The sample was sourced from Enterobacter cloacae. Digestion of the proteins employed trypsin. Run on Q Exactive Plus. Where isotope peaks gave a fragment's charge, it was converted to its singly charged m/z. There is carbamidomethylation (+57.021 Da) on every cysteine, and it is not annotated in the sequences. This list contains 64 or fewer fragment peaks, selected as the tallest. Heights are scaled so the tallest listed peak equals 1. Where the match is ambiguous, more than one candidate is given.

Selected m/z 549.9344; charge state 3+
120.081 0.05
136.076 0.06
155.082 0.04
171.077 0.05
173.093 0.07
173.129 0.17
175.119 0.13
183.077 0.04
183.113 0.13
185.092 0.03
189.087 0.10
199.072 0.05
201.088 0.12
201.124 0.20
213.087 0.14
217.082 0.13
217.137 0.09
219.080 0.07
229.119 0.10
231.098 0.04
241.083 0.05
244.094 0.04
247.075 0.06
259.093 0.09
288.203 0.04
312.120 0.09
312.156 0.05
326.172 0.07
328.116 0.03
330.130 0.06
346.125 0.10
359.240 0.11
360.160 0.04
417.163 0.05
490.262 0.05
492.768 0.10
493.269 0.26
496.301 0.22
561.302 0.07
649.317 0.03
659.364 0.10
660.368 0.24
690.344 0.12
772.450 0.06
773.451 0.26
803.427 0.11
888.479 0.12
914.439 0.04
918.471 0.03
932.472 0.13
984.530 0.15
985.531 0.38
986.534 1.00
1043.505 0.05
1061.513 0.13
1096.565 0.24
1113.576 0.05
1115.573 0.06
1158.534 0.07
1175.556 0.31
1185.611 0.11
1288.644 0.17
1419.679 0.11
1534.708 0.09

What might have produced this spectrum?
LDMLNEELEEKER
Conf.: 0.99

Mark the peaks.
y9 1175.556
a2 201.124
y10 1288.644
y1 175.119
y8 1061.513
y7 932.472
y5 690.344
y6 803.427
y11 1419.679
b2 229.119
y12 1534.708
y9-NH3 1158.534
y4 561.302
y8-H2O 1043.505
b3 360.160